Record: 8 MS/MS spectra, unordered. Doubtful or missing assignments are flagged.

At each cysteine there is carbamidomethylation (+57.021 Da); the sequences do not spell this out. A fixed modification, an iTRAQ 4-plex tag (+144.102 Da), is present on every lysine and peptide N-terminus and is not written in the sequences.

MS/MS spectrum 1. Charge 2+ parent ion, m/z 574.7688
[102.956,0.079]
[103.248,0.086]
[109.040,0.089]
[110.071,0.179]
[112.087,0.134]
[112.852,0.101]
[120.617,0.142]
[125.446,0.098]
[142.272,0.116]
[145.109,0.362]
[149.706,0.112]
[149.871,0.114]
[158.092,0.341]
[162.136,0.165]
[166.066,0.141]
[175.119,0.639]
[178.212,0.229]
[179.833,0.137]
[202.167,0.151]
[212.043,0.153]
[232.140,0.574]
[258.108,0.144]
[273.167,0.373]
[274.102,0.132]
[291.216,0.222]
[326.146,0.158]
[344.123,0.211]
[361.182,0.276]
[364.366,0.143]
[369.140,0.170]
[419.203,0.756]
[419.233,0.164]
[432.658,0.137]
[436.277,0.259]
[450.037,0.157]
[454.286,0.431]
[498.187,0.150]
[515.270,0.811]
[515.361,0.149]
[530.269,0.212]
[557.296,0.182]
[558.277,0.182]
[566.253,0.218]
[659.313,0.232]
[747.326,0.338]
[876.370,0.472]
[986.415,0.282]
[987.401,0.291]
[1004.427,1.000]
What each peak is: 112.087 immonium R-NH3, 145.109 cleaved tag, 158.092 y1-NH3, 175.119 y1, 232.140 y2, 273.167 b1, 361.182 y3, 530.269 b3, 566.253 precursor-NH3++, 659.313 b4, 747.326 y6, 876.370 y7
Top candidate: QEQEEEGR
Conf.: very strong, 99%
Explained intensity: 34%
Backbone bonds with an ion: 7 of 7

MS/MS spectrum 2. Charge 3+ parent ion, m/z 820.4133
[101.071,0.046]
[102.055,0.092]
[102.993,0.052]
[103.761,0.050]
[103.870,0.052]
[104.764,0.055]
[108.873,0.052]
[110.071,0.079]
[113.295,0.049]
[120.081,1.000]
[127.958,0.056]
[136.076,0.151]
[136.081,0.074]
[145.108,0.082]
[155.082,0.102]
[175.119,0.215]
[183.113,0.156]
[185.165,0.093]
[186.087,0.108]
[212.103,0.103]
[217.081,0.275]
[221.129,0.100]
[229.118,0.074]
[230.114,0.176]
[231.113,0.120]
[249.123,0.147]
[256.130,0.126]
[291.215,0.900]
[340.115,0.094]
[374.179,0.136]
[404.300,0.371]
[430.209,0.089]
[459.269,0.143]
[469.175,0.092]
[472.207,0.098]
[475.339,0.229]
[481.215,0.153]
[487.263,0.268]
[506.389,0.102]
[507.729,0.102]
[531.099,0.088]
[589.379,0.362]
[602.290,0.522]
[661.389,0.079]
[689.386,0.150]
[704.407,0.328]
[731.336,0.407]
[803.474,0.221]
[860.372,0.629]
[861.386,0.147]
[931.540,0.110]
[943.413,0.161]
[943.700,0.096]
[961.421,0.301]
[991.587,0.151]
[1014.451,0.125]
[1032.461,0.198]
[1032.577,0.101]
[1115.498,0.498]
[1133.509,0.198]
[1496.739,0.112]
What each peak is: 101.071 immonium Q, 102.055 immonium E, 120.081 immonium F, 145.108 cleaved tag, 186.087 int(NA), 212.103 int(TQ-H2O), 221.129 int(TF-CO), 229.118 int(LD), 230.114 int(TQ), 231.113 int(TF-H2O), 249.123 int(TF), 291.215 y1, 374.179 b2, 404.300 y2, 459.269 a3, 472.207 int(NLDE), 475.339 y3, 487.263 b3, 589.379 y4, 602.290 b4, 704.407 y5, 731.336 b5, 803.474 y6, 860.372 b6, 931.540 y7, 943.413 b7-H2O, 961.421 b7, 1014.451 b8-H2O, 1032.461 b8, 1032.577 y8, 1115.498 b9-H2O, 1133.509 b9
Top candidate: DNLDEETATFFTQVDNAIK
Conf.: very strong, 99%
Explained intensity: 73%
Backbone bonds with an ion: 16 of 18

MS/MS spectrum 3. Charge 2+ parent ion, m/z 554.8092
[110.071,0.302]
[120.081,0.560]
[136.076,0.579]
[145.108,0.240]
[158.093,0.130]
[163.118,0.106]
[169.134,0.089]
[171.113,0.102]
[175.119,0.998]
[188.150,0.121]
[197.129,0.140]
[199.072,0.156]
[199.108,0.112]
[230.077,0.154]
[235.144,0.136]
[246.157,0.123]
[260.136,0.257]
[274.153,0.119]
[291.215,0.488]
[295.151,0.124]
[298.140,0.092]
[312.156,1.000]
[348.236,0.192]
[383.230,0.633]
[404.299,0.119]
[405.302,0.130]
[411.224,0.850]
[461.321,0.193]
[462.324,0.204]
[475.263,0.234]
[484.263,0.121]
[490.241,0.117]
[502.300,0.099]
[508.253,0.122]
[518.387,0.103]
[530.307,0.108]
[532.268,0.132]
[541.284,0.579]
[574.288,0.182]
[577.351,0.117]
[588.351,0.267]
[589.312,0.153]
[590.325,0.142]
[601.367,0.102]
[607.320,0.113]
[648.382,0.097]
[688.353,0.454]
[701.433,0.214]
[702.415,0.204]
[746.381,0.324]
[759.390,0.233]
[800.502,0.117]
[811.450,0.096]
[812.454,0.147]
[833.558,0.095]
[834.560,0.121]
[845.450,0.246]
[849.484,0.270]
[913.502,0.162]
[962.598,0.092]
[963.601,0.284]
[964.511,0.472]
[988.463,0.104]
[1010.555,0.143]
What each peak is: 120.081 immonium F, 145.108 cleaved tag, 158.093 y1-NH3, 175.119 y1, 260.136 b1, 490.241 b3-H2O, 502.300 y4, 508.253 b3, 589.312 b4-H2O, 601.367 y5, 607.320 b4, 702.415 y6, 849.484 y7
Top candidate: DFTVLVDR
Conf.: very strong, 99%
Explained intensity: 22%
Backbone bonds with an ion: 5 of 7

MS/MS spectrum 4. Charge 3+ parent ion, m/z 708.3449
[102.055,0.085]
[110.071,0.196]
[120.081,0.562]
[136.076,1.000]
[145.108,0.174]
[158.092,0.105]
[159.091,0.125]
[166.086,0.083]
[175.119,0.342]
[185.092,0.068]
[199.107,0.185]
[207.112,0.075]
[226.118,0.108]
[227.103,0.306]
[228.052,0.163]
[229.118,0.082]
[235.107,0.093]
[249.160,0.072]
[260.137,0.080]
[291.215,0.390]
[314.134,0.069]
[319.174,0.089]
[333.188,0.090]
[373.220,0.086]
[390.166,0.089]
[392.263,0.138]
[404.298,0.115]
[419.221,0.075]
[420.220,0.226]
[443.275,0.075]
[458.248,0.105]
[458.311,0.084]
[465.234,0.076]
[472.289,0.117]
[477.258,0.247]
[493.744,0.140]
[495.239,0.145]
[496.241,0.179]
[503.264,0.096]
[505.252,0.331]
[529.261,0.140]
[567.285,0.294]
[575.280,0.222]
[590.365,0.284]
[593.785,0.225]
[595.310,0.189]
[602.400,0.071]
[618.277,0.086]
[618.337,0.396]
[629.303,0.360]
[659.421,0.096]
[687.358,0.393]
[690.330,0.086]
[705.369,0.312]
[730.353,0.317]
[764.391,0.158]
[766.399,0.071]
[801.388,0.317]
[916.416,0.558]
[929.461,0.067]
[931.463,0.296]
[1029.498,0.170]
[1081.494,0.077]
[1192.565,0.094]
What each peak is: 102.055 immonium E, 120.081 immonium F, 136.076 immonium Y, 145.108 cleaved tag, 158.092 y1-NH3, 159.091 immonium W, 175.119 y1, 185.092 int(SP), 199.107 int(PE-CO), 207.112 int(AY-CO), 227.103 int(PE), 229.118 int(LD), 235.107 int(AY), 314.134 int(SPE), 319.174 b2, 333.188 y3, 390.166 int(PEY), 420.220 y4, 477.258 a3, 505.252 b3, 567.285 y5, 618.277 int(PEYLD), 618.337 b4, 687.358 b5-H2O, 705.369 b5, 730.353 y6, 801.388 y7, 916.416 y8, 931.463 b7, 1029.498 y9, 1192.565 y10
Top candidate: SSWLSPEYLDAYFSASR
Conf.: very strong, 99%
Explained intensity: 62%
Backbone bonds with an ion: 13 of 16

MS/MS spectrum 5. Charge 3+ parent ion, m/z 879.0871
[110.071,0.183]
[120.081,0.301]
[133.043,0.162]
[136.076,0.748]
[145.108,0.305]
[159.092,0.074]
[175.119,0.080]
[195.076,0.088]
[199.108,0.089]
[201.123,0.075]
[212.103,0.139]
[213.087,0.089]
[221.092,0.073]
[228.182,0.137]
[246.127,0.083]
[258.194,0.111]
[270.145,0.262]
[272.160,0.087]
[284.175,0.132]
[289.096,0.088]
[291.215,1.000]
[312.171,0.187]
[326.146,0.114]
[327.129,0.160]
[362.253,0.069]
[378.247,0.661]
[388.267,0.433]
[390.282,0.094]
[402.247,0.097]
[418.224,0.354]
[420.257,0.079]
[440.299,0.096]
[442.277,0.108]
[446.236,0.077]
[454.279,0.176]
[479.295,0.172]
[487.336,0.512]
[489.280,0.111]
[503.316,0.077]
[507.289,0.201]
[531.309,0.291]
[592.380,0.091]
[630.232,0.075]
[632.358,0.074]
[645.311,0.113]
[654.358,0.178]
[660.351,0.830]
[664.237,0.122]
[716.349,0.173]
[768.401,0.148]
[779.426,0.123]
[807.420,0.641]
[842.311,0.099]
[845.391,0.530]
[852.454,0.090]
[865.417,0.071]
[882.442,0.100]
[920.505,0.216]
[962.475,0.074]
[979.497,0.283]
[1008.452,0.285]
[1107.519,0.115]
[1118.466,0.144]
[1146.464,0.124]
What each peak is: 120.081 immonium F, 133.043 immonium C(cam), 136.076 immonium Y, 145.108 cleaved tag, 212.103 int(NP), 221.092 int(YG), 258.194 b1, 289.096 int(CQ), 291.215 y1, 326.146 int(NPN), 378.247 y2, 418.224 b2, 489.280 y3-H2O, 503.316 a3, 507.289 y3, 531.309 b3, 632.358 a4, 654.358 y4, 660.351 b4, 768.401 y5, 779.426 a5, 807.420 b5, 865.417 y6-NH3, 882.442 y6, 920.505 b6, 962.475 y7-NH3, 979.497 y7
Top candidate: LCIEFIYGGCQGNPNNFESK
Conf.: very strong, 99%
Explained intensity: 57%
Backbone bonds with an ion: 13 of 19

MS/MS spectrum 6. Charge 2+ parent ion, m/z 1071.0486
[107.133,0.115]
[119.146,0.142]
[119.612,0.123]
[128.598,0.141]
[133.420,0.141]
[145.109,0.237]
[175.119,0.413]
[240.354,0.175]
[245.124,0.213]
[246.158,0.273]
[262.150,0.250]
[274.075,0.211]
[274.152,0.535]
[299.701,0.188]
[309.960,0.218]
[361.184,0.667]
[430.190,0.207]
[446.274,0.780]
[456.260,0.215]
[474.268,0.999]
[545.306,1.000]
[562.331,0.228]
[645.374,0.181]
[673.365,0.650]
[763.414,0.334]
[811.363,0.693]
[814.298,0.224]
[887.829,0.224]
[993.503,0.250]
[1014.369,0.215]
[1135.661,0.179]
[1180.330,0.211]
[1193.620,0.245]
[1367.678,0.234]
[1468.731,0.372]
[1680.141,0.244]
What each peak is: 145.109 cleaved tag, 175.119 y1, 245.124 y2-NH3, 246.158 a1, 262.150 y2, 274.152 b1, 361.184 b2, 446.274 a3, 456.260 b3-H2O, 474.268 b3, 545.306 b4, 673.365 b5, 763.414 y7, 993.503 y9, 1193.620 y11, 1367.678 y13, 1468.731 y14
Top candidate: ESLAQTSSSITESLMGISR
Conf.: very strong, 99%
Explained intensity: 65%
Backbone bonds with an ion: 11 of 18

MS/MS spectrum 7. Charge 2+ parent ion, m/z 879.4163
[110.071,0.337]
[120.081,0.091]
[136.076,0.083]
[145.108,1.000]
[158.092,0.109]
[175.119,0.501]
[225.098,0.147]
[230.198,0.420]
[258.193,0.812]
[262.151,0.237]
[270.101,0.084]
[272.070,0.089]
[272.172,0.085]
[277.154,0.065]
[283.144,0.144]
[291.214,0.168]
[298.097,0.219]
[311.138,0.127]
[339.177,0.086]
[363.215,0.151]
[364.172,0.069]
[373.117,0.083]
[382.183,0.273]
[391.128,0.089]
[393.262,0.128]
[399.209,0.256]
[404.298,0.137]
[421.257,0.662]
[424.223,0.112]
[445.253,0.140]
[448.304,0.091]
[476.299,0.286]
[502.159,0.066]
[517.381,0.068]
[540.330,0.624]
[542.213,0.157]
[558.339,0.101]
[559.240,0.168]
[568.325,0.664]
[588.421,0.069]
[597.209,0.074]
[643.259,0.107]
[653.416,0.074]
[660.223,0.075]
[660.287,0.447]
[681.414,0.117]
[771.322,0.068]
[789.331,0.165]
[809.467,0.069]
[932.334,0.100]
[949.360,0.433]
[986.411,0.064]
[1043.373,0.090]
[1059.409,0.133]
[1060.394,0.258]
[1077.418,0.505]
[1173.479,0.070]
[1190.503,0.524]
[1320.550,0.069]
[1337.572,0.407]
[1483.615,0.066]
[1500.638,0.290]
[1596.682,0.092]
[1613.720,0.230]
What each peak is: 110.071 immonium H, 120.081 immonium F, 136.076 immonium Y, 145.108 cleaved tag, 158.092 y1-NH3, 175.119 y1, 225.098 int(HS), 230.198 a1, 258.193 b1, 262.151 y2, 270.101 int(CH-CO), 283.144 int(YF-CO), 298.097 int(CH), 311.138 int(YF), 373.117 int(CET-H2O), 382.183 y3-NH3, 391.128 int(CET), 393.262 a2, 399.209 y3, 421.257 b2, 424.223 int(YFL), 540.330 a3, 542.213 y4-NH3, 559.240 y4, 568.325 b3, 643.259 y5-NH3, 653.416 a4, 660.287 y5, 681.414 b4, 771.322 y6-H2O, 789.331 y6, 809.467 b5, 932.334 y7-NH3, 949.360 y7, 1059.409 y8-H2O, 1060.394 y8-NH3, 1077.418 y8, 1173.479 y9-NH3, 1190.503 y9, 1320.550 y10-NH3, 1337.572 y10, 1483.615 y11-NH3, 1500.638 y11
Top candidate: LYFLQCETCHSR
Conf.: very strong, 99%
Explained intensity: 83%
Backbone bonds with an ion: 11 of 11

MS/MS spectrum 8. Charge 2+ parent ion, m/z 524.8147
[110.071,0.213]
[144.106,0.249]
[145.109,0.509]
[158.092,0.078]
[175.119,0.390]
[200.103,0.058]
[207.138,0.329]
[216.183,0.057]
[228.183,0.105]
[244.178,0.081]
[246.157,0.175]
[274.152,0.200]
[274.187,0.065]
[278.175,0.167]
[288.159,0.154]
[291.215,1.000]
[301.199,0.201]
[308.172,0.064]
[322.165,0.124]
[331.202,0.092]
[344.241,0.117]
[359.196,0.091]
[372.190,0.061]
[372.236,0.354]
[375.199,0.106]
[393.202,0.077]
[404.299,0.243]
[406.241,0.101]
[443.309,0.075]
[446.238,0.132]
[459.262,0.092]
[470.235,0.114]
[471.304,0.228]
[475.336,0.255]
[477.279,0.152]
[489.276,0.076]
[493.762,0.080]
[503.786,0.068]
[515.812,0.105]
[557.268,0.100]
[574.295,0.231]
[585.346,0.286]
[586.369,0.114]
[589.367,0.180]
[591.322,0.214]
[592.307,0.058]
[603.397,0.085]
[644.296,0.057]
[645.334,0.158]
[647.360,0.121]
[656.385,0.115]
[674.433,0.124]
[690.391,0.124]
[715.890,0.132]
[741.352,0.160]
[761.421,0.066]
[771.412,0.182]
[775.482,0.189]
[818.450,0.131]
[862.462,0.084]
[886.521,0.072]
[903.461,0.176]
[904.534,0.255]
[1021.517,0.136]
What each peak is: 145.109 cleaved tag, 246.157 a1, 274.152 b1, 274.187 y1-NH3, 291.215 y1, 372.190 int(TAQA), 375.199 b2, 404.299 y2, 446.238 b3, 475.336 y3, 515.812 precursor-H2O++, 557.268 b4-NH3, 574.295 b4, 586.369 y4-NH3, 603.397 y4, 645.334 b5, 674.433 y5, 775.482 y6
Top candidate: ETAQALK
Conf.: moderate, 70%
Could also be: ETAQAIK - very weak, 30%
The I/L forms fit the peaks equally well.

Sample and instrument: The sample was prepared from Mus musculus. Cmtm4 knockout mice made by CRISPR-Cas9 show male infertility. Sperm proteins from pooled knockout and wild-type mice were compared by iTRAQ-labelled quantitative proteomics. Recorded for this sample: material: sperm; itraq mix: Cmtm4 knockout and wild type. Peptides were generated by digestion with trypsin. The instrument used was Q Exactive.